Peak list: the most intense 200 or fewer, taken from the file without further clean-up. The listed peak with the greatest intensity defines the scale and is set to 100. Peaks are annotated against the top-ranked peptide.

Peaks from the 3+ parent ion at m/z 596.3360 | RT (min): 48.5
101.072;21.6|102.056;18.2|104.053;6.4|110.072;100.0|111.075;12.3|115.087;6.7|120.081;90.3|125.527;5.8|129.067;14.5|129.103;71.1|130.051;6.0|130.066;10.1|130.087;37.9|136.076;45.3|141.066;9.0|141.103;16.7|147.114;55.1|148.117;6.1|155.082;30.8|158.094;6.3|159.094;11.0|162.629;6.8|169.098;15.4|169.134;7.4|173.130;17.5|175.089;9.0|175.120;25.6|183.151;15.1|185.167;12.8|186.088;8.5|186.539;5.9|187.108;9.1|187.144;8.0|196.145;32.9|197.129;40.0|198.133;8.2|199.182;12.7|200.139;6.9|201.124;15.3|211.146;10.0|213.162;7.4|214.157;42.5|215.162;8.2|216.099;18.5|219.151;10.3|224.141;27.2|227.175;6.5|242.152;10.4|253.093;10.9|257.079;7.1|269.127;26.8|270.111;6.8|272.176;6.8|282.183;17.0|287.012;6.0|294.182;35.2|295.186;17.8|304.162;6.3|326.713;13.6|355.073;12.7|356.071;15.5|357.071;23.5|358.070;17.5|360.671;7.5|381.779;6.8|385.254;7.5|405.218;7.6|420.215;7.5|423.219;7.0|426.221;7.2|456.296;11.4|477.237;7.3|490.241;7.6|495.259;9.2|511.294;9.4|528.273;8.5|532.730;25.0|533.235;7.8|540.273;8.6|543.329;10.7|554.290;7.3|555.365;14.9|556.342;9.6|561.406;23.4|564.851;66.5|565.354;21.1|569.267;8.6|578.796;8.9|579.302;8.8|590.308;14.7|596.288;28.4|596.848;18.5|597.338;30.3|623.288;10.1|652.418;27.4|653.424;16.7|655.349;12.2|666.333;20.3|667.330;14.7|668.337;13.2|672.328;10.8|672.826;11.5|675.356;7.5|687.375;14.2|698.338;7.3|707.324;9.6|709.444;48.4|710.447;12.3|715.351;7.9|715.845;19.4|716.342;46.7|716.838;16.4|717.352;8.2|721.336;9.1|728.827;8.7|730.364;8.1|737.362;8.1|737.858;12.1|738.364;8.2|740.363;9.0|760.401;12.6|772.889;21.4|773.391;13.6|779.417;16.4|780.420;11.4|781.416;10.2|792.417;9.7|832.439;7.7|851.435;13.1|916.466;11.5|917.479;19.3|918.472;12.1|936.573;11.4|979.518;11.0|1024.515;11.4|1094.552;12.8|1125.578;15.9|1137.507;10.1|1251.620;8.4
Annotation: Imm-E at 102.056, Imm-H at 110.072, Imm-H+i at 111.075, y1-17 at 158.094, y1 at 175.120, b2 at 253.093, y2 at 272.176, y6^2 at 326.713, b6-18^2 at 360.671, y3 at 385.254, b7^2 at 426.221, y5 at 555.365, y6 at 652.418, y6+i at 653.424, y7 at 709.444, y7+i at 710.447, b7 at 851.435, y9 at 936.573
Top hit: HDLDKEINLGPGILPR
Match probability: 90%
Also possible: n/a
Mods: none; Calculated monoisotopic mass: 1785.9737 Da; Mass error: +7.0 ppm; Explained intensity: 16%; Bonds covered: 8 of 15; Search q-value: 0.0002; Protein: 2-oxoglutarate dehydrogenase, mitochondrial (KGD1, P20967); Residues: 171-186; Taxon: Saccharomyces cerevisiae; Neutral mass: 1785.986 Da; Residues whose order the peaks leave open: H1-D2, L3-I7, N8-L9, G12-I13

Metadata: Sample: Saccharomyces cerevisiae. Sample conditions: material: mitochondria; genotype: fmp40 deletion; method: Orbitrap Exploris 480, DDA positive mode. The protease used was trypsin. The fragments were produced by HCD.